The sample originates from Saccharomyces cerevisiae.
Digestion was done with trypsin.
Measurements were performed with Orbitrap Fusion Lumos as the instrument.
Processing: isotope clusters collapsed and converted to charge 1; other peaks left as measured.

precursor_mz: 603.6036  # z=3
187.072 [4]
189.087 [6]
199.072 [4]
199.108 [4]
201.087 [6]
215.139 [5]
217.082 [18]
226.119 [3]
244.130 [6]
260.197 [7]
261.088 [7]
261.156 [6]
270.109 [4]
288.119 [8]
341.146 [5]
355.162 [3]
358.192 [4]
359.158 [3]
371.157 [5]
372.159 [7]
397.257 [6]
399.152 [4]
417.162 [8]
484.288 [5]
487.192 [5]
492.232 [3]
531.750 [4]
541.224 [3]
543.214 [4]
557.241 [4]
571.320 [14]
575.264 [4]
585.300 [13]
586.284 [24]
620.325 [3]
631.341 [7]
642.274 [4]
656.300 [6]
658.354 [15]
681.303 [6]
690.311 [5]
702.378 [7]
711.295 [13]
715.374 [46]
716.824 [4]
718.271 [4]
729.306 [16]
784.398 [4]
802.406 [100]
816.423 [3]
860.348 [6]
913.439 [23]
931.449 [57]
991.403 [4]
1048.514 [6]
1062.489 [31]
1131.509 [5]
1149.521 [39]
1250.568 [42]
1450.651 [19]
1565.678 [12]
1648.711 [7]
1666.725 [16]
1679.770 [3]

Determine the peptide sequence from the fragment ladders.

A precursor at m/z 603.6036 with charge 3+ means a neutral mass of 1807.789 Da.

y ions: C-terminus first, starting mass water plus a proton (19.018):
y2 260.197: +241.179 = maybe K + L/I; order not shown
y3 397.257: +137.060 = H
y4 484.288: +87.031 = S
y5 571.320: +87.032 = S
y6 658.354: +87.034 = S
y7 715.374: +57.020 = G
y8 802.406: +87.032 = S
y9 931.449: +129.043 = E
y10 1062.489: +131.040 = M
y11 1149.521: +87.032 = S
y12 1250.568: +101.047 = T
y14 1450.651: +200.083 = maybe A + E; order not shown
y15 1565.678: +115.027 = D
y16 1666.725: +101.047 = T
Delta mass, final y ion to intact peptide (MH+): 142.07 = tentatively A + A

b ions in order from the N-terminus, measured from a proton (1.007):
b? 244.130: +243.123 = maybe D + K, or R + S; order not shown
b? 359.158: +115.028 = D

The steps fix [142.07 Da]TD[200.083 Da]TSMESGSSSH[241.179 Da], where a mass stands for residues that they leave open.

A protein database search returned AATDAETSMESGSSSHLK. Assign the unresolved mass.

142.07 Da is AA, whose residues add up to 142.074.
200.083 Da is AE, whose residues add up to 200.080.
241.179 Da is LK, whose residues add up to 241.179.
The peptide's calculated mass is 1807.789 Da.

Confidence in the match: confident, 99%
Interpreted peaks: 802.406 = y8; 931.449 = y9; 715.374 = y7; 1250.568 = y12; 1149.521 = y11; 1062.489 = y10; 913.439 = y9-18; 1450.651 = y14; 217.082 = internal-TD; 1666.725 = y16; 729.306 = b8-18; 658.354 = y6; 571.320 = y5; 1565.678 = y15; 288.119 = internal-ATD; 417.162 = internal-TDAE; 1648.711 = y16-18; 261.088 = internal-ME; 260.197 = y2; 201.087 = internal-AE; 189.087 = internal-TS; 397.257 = y3; 681.303 = y13-18(2+); 244.130 = b3; 860.348 = b9-18; 484.288 = y4; 1131.509 = y11-18; 341.146 = b4-18; 690.311 = y13(2+); 716.824 = y14-18(2+); 199.072 = internal-TD-18; 270.109 = internal-ATD-18; 531.750 = y10(2+); 358.192 = y7(2+); 642.274 = b7-18; 784.398 = y8-18; 187.072 = internal-DA; 575.264 = y11(2+); 226.119 = b3-18; 541.224 = b6-18; 359.158 = b4